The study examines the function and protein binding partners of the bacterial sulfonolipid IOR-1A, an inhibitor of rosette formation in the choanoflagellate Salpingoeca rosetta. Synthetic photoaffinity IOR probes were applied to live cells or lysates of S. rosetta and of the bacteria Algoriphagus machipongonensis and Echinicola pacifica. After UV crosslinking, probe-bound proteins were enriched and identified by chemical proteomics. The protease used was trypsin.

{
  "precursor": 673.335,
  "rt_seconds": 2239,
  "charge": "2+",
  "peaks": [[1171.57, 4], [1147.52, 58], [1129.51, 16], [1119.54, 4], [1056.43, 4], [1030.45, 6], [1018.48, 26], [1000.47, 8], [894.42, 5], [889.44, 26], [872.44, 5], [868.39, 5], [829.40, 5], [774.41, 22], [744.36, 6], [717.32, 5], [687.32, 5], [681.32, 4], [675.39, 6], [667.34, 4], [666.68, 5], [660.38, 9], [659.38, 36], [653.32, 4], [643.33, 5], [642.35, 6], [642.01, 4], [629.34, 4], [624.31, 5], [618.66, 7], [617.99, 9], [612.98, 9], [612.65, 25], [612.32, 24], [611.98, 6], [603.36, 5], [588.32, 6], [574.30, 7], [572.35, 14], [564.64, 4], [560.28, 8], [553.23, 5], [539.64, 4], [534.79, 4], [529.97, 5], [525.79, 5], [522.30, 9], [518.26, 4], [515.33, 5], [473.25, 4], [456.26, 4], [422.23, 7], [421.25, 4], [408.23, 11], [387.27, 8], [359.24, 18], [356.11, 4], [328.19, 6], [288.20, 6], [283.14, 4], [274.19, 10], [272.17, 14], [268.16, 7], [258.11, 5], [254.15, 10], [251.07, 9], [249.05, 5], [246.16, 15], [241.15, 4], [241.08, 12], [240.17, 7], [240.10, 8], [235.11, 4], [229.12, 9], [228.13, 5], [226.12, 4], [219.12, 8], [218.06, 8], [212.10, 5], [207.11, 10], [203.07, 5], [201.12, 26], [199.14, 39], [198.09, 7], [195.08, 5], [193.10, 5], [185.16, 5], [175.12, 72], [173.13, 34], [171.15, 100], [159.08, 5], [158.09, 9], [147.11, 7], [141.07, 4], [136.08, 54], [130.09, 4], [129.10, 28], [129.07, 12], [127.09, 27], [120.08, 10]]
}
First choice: VVEEDDSGQLVR
Probability: 0.99
Calculated monoisotopic mass: 1344.6521 Da
Backbone bonds with an ion: 10 of 11
Source protein: PH domain-containing protein (PTSG_04465, F2U8M8)
Residues: 867-878
Peaks accounted for:
y_1-NH3: 158.09
a_2: 171.15
y_1: 175.12
b_2: 199.14
y_2: 274.19
b_3: 328.19
y_3: 387.27
y_4: 515.33
y_5: 572.35
y_6: 659.38
y_7: 774.41
y_8: 889.44
y_9-H2O: 1000.47
y_9: 1018.48
y_10-H2O: 1129.51
y_10: 1147.52